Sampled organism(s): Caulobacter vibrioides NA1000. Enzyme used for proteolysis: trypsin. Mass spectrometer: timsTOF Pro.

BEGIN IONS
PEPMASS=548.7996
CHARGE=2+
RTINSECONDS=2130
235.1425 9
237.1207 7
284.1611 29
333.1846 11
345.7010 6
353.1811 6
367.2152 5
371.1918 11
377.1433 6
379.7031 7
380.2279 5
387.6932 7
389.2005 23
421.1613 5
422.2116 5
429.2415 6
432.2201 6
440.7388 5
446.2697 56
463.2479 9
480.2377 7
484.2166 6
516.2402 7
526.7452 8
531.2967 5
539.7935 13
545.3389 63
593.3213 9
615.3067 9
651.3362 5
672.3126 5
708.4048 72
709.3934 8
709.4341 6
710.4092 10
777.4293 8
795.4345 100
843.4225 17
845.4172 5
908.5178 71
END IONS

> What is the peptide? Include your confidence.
{"STLSYVLTGR": 0.99}

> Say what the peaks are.
b3-H2O at 284.1611; y3 at 333.1846; y6-H2O++ at 345.7010; b4-H2O at 371.1918; b4 at 389.2005; y4-NH3 at 429.2415; y4 at 446.2697; parent-H2O++ at 539.7935; y5 at 545.3389; b6 at 651.3362; y6 at 708.4048; y7-H2O at 777.4293; y7 at 795.4345; y8 at 908.5178